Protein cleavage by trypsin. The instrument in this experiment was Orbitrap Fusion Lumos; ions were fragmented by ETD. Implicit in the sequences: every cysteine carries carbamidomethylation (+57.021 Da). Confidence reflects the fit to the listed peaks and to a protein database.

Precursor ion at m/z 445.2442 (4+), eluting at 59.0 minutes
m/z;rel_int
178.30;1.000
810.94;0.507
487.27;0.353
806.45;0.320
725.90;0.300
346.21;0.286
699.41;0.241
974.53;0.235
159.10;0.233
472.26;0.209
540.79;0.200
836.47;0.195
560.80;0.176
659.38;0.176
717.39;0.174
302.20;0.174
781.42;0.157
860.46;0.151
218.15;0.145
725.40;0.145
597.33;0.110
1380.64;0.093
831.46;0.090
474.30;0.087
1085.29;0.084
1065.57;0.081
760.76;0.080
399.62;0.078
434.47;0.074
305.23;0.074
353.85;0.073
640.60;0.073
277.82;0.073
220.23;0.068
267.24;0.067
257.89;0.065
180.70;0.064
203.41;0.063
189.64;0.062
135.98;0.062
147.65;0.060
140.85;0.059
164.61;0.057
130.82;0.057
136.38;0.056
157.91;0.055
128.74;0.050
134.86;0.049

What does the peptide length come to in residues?
A total of 14 residues.

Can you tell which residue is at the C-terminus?
Arginine, symbol R.

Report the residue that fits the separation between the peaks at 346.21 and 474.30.
With a residue mass of 128.09, lysine (K) matches the gap of 128.09.

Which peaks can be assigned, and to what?
159.10 = z(1)+, 699.41 = z(5)+, 836.47 = z(6)+, 487.27 = z(7)++, 560.80 = z(8)++, 717.39 = z(11)++, 781.42 = z(12)++, 218.15 = c(2)+, 346.21 = c(3)+, 474.30 = c(4)+, 659.38 = c(6)+, 806.45 = c(7)+, 472.26 = c(8)++, 540.79 = c(9)++, 597.33 = c(10)++, 810.94 = c(13)++, 974.53 = z(7)+H+

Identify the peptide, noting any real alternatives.
TVQKQGFHHLWLQR (very strong, 99%)

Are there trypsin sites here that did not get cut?
1, C-terminal to K4.